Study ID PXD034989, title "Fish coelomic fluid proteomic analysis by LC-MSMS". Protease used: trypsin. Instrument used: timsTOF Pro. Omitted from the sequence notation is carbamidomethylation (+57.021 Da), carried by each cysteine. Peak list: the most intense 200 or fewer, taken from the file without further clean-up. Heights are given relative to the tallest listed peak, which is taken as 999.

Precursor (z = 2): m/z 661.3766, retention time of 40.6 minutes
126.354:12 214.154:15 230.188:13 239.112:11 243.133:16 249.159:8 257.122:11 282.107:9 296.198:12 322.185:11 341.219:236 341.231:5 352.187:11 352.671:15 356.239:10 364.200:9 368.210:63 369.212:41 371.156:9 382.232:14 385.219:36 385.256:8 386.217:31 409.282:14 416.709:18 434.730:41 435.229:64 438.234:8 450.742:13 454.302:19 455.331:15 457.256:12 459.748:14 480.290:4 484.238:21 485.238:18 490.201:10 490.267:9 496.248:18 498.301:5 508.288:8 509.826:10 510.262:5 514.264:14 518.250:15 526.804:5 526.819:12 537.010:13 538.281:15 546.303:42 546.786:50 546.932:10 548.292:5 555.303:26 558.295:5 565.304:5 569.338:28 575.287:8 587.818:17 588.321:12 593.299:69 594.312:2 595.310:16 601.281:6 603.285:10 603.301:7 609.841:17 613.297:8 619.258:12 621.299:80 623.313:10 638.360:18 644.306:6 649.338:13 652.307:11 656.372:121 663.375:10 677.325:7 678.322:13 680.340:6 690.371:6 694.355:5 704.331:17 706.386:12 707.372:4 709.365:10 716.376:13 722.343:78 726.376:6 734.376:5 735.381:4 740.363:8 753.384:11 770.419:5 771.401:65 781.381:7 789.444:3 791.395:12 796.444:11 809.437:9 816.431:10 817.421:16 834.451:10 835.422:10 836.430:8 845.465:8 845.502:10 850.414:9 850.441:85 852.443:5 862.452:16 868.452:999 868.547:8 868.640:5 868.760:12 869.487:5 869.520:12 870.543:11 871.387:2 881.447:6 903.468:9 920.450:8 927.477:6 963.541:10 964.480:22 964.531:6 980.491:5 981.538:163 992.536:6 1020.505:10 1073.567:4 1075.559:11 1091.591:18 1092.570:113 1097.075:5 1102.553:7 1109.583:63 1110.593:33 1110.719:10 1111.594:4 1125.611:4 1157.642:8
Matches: {"LVQLPDSALHTK": "confident"}
PTMs: none
Explained intensity: 58%
Bond coverage: 8 of 11
Order not fixed by the main ion series: L1-V2, H10-K12
Peak assignments:
internal HT: 239.11
internal ALH: 322.19
b3: 341.22
internal PDSA: 371.16
y3: 385.22
y8++: 434.73
b4: 454.30
y4-H2O: 480.29
internal PDSAL: 484.24
y4: 498.30
y10-NH3++: 546.79
y10++: 555.30
y5: 569.34
internal PDSALH: 621.30
y6-H2O: 638.36
y6: 656.37
y7-H2O: 753.38
y7: 771.40
y8-H2O: 850.44
y8: 868.45
y9: 981.54
y10-H2O: 1091.59
y10-NH3: 1092.57